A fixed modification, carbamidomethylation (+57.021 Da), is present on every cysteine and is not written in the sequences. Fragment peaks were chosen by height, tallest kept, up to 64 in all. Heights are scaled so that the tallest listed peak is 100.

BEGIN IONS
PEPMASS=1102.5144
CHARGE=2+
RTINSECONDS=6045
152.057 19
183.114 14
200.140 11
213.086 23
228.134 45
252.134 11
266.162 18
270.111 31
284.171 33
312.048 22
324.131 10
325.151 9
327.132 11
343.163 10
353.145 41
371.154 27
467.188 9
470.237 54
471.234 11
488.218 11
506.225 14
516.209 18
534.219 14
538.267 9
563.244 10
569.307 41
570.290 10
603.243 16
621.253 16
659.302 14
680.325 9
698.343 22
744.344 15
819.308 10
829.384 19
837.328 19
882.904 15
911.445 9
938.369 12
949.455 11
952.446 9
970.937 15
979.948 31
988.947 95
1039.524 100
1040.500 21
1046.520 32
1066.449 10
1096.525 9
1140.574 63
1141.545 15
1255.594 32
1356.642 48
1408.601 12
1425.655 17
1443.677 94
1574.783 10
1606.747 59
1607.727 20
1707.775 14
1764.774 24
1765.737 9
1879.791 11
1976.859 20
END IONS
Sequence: INPDGTYSTDTPLMEVGEHK
Chance of being right: 0.99
Calculated mass: 2203.0103 Da
Precursor mass error: +1.8 ppm
Share of listed intensity explained: 64%
Bond coverage: 14 of 19
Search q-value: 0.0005
Observed mass: 2203.014 Da
Residues the ladder does not order: I1-N2, P3-D4, P12-L13, G17-E18, H19-K20
Matched peaks:
y2+	284.171
y4+	470.237
y5+	569.307
y6+	698.343
y7+	829.384
y9+	1039.524
y10+	1140.574
y11+	1255.594
y12+	1356.642
y13+	1443.677
y14+	1606.747
y15+	1707.775
y16++	882.904
y18+	1976.859
y18++	988.947
b2+	228.134
y2-H2O+	266.162
y6-H2O+	680.325
y13-H2O+	1425.655
y18-H2O++	979.948
a2+	200.140
internal-PD	213.086
internal-GEH	324.131
internal-NPD	327.132
internal-PDGT	371.154
internal-PDGTY	534.219
internal-PLMEV	570.290
internal-PDGTYS	621.253

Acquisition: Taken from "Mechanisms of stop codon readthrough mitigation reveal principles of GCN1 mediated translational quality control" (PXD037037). Organisms in this study: Caenorhabditis elegans and Homo sapiens. Proteins were proteolysed with trypsin. MS instrument: Q Exactive HF | fragmentation: HCD.